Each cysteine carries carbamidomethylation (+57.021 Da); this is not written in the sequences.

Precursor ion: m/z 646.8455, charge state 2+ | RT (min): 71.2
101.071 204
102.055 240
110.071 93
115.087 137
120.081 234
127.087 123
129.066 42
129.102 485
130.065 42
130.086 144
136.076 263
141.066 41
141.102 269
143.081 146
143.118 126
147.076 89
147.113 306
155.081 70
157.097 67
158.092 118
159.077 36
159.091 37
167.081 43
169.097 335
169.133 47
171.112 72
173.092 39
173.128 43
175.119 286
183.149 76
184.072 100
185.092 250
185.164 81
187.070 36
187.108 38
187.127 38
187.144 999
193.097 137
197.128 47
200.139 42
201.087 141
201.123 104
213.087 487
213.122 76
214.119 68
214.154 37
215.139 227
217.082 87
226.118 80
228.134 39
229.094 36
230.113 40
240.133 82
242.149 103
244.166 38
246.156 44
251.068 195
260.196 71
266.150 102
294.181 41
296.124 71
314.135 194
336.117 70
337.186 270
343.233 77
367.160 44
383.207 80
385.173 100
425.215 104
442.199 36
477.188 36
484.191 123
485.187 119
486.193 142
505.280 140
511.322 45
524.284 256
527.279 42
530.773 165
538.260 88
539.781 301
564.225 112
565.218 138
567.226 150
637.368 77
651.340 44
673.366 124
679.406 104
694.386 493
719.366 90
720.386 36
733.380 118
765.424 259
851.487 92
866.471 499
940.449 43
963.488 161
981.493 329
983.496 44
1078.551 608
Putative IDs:
  TLPDTAGIVYSR - 99%
Molecular formula: C57H93N15O19; Monoisotopic mass: 1291.6772 Da; Cleavages seen: 9 of 11; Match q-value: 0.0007; Neutral mass: 1291.676 Da; Order not shown by the fragments: T1-L2, Y10-S11
Peaks accounted for: 136.08 Y immonium | 158.09 y1-NH3 | 175.12 y1 | 187.14 a2 | 197.13 b2-H2O | 215.14 b2 | 230.11 internal TAG | 242.15 internal AGI | 294.18 b3-H2O | 296.12 internal PDT-H2O | 314.14 internal PDT | 385.17 internal PDTA | 425.22 y3 | 524.28 y4 | 530.77 y10-H2O²⁺ | 539.78 y10²⁺ | 637.37 y5 | 694.39 y6 | 765.42 y7 | 866.47 y8 | 963.49 y9-H2O | 981.49 y9 | 1078.55 y10

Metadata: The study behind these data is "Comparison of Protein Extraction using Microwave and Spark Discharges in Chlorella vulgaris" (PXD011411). The sample is from Chlorella vulgaris. Experimental condition: material: whole cells; treatment: spark discharge; extract: pellet; time: directly processed. Proteolysis was carried out with trypsin. Run on Q Exactive, fragmented with HCD.